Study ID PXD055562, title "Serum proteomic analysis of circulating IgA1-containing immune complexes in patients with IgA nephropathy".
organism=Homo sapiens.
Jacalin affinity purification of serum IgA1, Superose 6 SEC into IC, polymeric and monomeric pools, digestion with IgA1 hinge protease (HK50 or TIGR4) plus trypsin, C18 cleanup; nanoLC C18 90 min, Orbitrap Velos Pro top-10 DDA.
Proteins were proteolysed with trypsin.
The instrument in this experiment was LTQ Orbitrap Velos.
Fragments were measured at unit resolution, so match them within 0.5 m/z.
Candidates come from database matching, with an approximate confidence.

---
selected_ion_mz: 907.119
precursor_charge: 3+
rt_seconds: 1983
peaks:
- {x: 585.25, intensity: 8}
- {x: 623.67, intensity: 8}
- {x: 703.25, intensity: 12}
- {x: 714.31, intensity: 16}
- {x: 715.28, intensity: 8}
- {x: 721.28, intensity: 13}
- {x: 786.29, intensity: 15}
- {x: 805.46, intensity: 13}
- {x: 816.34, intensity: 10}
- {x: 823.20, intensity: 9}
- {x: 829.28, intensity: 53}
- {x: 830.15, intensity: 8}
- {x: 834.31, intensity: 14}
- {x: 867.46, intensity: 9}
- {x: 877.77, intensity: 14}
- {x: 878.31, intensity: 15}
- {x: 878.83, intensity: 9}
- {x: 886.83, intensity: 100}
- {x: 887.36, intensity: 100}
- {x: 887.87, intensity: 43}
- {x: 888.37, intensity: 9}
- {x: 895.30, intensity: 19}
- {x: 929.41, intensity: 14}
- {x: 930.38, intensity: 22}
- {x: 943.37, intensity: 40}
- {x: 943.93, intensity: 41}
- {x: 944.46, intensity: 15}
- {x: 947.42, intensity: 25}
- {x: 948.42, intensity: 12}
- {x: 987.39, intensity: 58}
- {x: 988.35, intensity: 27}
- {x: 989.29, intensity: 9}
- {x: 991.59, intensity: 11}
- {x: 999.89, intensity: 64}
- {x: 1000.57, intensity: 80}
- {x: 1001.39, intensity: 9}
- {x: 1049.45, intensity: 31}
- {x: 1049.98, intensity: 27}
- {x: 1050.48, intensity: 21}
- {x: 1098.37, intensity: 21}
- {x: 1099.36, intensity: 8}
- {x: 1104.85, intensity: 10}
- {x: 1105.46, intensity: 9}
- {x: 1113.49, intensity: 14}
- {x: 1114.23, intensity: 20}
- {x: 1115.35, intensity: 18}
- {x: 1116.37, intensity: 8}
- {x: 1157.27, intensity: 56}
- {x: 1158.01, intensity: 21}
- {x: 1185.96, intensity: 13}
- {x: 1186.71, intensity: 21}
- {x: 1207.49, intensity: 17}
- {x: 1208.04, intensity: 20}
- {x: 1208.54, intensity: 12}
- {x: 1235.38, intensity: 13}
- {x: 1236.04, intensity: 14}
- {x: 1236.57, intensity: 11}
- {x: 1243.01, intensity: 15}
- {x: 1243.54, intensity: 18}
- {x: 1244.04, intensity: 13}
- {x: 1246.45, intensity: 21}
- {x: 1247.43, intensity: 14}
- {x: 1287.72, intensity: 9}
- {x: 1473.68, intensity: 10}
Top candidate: YAATSQVLLPSKDVMQGTDEHVVCK
Estimated probability: 99%
Backbone bonds with an ion: 15 of 24; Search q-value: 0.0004; Protein's organism: Homo sapiens; Precursor neutral mass: 2718.335 Da
Annotation: y16²⁺ = 887.36 | y18²⁺ = 999.89 | y9 = 987.39 | y21²⁺ = 1157.27 | y7 = 829.28 | y17²⁺ = 943.93 | y19²⁺ = 1049.45 | y9 isotope = 988.35 | b9 = 947.42 | y8 = 930.38 | y11 = 1246.45 | y10-NH3 = 1098.37 | y22²⁺ = 1208.04 | b17²⁺ = 895.30 | y23²⁺ = 1243.54 | y6 = 714.31 | b9-H2O = 929.41 | y11 isotope = 1247.43 | b23²⁺ = 1236.04 | y20²⁺ or b11-H2O = 1113.49 | b8 = 834.31 | b7 = 721.28 | b22²⁺ = 1185.96 | b7-H2O = 703.25 | b9 isotope = 948.42 | b14 = 1473.68 | b8-H2O = 816.34 | y7 isotope = 830.15 | y10-NH3 isotope = 1099.36 | y6 isotope = 715.28 | y5 = 585.25